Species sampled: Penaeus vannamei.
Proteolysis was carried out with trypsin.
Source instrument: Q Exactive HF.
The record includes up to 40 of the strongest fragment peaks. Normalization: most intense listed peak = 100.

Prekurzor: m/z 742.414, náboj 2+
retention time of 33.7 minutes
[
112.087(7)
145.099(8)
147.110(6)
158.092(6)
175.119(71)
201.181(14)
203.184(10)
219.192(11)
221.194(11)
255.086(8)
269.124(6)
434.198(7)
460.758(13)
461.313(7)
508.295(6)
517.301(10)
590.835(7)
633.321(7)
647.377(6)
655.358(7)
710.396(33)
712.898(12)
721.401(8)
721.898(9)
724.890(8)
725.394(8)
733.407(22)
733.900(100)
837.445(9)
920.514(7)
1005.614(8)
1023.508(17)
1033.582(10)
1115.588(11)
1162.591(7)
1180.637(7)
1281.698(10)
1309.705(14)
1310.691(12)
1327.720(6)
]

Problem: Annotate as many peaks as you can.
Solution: 175.119 y1, 837.445 y7, 1023.508 y9, 461.313 b1, 647.377 b3, 920.514 b6, 460.758 b6^2, 517.301 b7^2, 590.835 b8^2, 1309.705 b9, 655.358 b9^2, 158.092 y1-NH3, 508.295 b7-H2O^2, 733.407 prec-H2O^2, 733.900 prec-NH3^2, 112.087 imm. R-NH3

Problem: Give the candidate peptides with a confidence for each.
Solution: (+304.21)-RGEVSSIFER (0.99)

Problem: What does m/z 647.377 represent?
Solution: The peak at m/z 647.377 is the ion b3, which here means the first 3 residues (RGE), charge 1+.

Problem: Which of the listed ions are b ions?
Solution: b1, b3, b6, b7, b8 and b9.

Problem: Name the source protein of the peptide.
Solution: Dolichyl-diphosphooligosaccharide--protein glycosyltransferase subunit 2 (C7M84_014726, A0A3R7QH39), residues 199 to 208.

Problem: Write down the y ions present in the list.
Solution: y1, y7 and y9.